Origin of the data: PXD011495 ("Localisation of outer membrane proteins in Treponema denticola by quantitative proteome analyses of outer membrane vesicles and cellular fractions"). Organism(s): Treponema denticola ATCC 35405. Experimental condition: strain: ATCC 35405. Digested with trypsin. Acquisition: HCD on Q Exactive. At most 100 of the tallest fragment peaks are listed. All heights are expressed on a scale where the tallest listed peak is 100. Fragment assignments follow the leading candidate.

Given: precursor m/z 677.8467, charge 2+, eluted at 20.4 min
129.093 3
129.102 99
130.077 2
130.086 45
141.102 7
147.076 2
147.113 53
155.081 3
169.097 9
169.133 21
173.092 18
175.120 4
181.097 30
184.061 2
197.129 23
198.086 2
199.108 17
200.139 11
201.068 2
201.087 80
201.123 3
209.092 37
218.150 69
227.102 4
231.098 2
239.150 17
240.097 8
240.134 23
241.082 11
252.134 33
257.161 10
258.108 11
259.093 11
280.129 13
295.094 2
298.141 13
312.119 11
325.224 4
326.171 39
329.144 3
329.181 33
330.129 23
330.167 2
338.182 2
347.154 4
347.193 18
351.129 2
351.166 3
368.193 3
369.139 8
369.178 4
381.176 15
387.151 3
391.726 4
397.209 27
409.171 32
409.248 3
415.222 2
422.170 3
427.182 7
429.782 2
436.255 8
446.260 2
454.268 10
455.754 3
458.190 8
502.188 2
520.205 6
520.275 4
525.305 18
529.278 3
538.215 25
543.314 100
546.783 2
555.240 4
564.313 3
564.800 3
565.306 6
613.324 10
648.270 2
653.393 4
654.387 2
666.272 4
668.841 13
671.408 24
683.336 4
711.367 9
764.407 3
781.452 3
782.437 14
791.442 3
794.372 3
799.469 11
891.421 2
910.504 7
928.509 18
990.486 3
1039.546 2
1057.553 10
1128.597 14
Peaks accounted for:
147.11	y1 +K
218.15	y2 +A
347.19	y3 +E
446.26	y4 +V
543.31	y5 +P
671.41	y6 +K
799.47	y7 +Q
928.51	y8 +E
1057.55	y9 +E
529.28	y9^2
1128.60	y10 +A
564.80	y10^2
613.32	y11^2 +P
227.10	b2 +EP
298.14	b3 +A
427.18	b4 +E
129.10	y1-H2O
130.09	y1-NH3
200.14	y2-H2O
201.12	y2-NH3
329.18	y3-H2O
330.17	y3-NH3
525.31	y5-H2O
653.39	y6-H2O
654.39	y6-NH3
781.45	y7-H2O
782.44	y7-NH3
391.73	y7-NH3^2
910.50	y8-H2O
455.75	y8-H2O^2
1039.55	y9-H2O
520.28	y9-H2O^2
209.09	b2-H2O
280.13	b3-H2O
409.17	b4-H2O
538.22	b5-H2O
666.27	b6-H2O
794.37	b7-H2O
891.42	b8-H2O
990.49	b9-H2O
199.11	a2
668.84	precursor-H2O^2
141.10	internal PA-CO
169.10	internal PA
169.13	internal PV-CO
173.09	internal AE-CO
197.13	internal PV
201.09	internal AE
231.10	internal EE-CO
240.10	internal EQ-H2O
241.08	internal EE-H2O
257.16	internal QK
258.11	internal EQ
259.09	internal EE
312.12	internal AEE-H2O
325.22	internal KPV
326.17	internal PVE
330.13	internal AEE
369.14	internal EEQ-H2O
387.15	internal EEQ
397.21	internal PVEA
454.27	internal KPVE
458.19	internal AEEQ
555.24	internal PAEEQ
683.34	internal PAEEQK
Top candidate: EPAEEQKPVEAK
Match confidence: secure
Modifications: none
Chemical formula: C58H95N15O22
Theoretical neutral mass: 1353.6776 Da
Precursor mass error: +0.9 ppm
Share of listed intensity explained: 84%
Cleavages seen: 11 of 11
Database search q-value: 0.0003
Organism: Treponema denticola
Order not fixed by the main ion series: none